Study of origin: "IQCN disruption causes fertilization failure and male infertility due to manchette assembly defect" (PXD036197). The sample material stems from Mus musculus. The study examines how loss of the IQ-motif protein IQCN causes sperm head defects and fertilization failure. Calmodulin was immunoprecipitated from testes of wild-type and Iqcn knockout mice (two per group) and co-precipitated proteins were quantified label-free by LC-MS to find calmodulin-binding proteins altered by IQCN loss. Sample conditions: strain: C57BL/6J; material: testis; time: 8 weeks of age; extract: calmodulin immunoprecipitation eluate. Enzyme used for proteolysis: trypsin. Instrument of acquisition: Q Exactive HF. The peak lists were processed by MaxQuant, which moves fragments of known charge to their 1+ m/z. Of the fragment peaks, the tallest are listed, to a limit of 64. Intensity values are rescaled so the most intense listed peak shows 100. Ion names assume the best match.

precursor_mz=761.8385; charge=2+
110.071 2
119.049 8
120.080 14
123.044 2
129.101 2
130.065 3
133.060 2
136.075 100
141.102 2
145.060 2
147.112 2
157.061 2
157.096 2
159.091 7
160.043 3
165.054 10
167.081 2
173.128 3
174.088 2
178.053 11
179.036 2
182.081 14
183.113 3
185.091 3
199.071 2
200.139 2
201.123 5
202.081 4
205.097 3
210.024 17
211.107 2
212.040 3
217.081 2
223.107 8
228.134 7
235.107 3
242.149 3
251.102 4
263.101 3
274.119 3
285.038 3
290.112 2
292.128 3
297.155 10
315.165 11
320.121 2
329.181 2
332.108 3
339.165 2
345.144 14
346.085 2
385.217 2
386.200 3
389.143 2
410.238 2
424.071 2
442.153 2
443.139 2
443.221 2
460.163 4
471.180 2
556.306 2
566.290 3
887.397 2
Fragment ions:
m/z 120.08: imm(F)
m/z 136.08: imm(Y)
m/z 145.06: internal-GS
m/z 173.13: internal-SL-CO
m/z 174.09: internal-NS-CO
m/z 182.08: y1
m/z 183.11: internal-SL-H2O
m/z 199.07: internal-SE-H2O
m/z 200.14: a2
m/z 201.12: internal-SL
m/z 202.08: internal-NS
m/z 205.10: internal-FG
m/z 211.11: b2-NH3
m/z 217.08: internal-SE
m/z 223.11: internal-SY-CO
m/z 228.13: b2
m/z 235.11: internal-DF-CO
m/z 242.15: internal-LQ
m/z 251.10: internal-SY
m/z 263.10: internal-DF
m/z 274.12: internal-FGS-H2O
m/z 292.13: internal-FGS
m/z 297.16: b3-H2O
m/z 315.17: b3
m/z 320.12: internal-DFG
m/z 329.18: internal-SLQ
m/z 332.11: internal-SED
m/z 345.14: y2
m/z 410.24: b4-H2O
m/z 443.22: internal-NSLQ
m/z 460.16: internal-QSED
m/z 556.31: b5
Proposed peptide: INSLQSEDFGSYY
P(correct): 99%
Molecular formula: C68H95N15O25
Theoretical neutral mass: 1521.6624 Da
Error: +0.1 ppm
Bond coverage: 5 of 12
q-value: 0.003
Observed mass: 1521.662 Da
Specificity: one end was not made by the enzyme
Residues whose order the peaks leave open: I1-N2, L4-Q5, S6-S11